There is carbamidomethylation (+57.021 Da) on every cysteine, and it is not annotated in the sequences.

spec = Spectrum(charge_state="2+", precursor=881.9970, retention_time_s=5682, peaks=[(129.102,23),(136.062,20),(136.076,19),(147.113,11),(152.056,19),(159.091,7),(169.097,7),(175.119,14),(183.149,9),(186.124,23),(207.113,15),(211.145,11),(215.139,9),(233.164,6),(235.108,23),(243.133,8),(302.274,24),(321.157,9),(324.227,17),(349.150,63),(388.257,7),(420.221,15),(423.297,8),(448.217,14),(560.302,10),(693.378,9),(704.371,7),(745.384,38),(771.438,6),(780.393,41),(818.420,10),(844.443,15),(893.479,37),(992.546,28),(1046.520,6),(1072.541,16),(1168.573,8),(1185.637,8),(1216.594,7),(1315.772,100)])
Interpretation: SFNVPLLVLGGGGYTLR (fairly high)
Monoisotopic mass: 1761.9778 Da | Share of listed intensity explained: 60% | Cleavages seen: 7 of 16 | Protein: Histone deacetylase (Esi_0147_0031, D7FKQ3) | Organism: Ectocarpus siliculosus | Order not shown by the fragments: S1-F2, P5-L7, G10-L16
Matched peaks: 1315.77 y13, 349.15 b3, 780.39 y8, 893.48 y9, 992.55 y10, 235.11 b2, 136.08 imm Y, 324.23 internal PLL, 207.11 a2, 420.22 a4, 175.12 y1, 448.22 b4, 211.15 internal PL, 183.15 internal PL-CO, 215.14 internal TL, 321.16 a3, 423.30 internal VPLL, 771.44 b7

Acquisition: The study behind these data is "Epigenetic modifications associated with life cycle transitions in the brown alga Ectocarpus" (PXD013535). The sample comes from Ectocarpus siliculosus. The sample: strain: Ec32; material: histones from isolated nuclei; extract: acid-extracted histones, SDS-PAGE gel band, protease digest. Protease for the digest: trypsin. Fragment spectra were generated by HCD and measured on Q Exactive HF-X.